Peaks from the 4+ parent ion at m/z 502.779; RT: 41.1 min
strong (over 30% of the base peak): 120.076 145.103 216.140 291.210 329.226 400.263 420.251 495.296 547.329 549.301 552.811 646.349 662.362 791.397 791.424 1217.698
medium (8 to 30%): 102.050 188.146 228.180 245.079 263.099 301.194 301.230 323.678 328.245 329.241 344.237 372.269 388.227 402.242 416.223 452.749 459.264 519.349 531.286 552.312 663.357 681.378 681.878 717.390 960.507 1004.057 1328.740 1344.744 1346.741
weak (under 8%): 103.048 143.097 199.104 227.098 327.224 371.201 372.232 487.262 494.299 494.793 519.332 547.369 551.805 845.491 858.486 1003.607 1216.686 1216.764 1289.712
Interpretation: (itraq4)-AIAFDEIDK(itraq4)APEEK(itraq4)
Confidence: 99%
Chemical formula: C82[13C]9H146N19[15N]3O28 | Matched intensity: 62% | Backbone bonds with an ion: 12 of 13 | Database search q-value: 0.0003
What each peak is: y1 291.21, y2 420.25, y3 549.30, y4 646.35, y4++ 323.68, y5 717.39, y6++ 495.30, y7++ 552.81, y8 1217.70, y9 1346.74, b2 329.23, b3 400.26, b4 547.33, b5 662.36, b6 791.40, b10++ 681.88, y2-H2O 402.24, y3-H2O 531.29, y9-H2O 1328.74, b10-H2O 1344.74, a2 301.23, a3 372.27, internal K(itraq4)A 344.24, internal DK(itraq4) 388.23, internal DK(itraq4)A 459.26

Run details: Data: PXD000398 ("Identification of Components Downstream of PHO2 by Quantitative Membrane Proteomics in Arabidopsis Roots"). Taxon: Arabidopsis thaliana. Sample conditions: material: root; fraction: SCX fraction 48. Digest: trypsin. Instrument | TripleTOF 5600.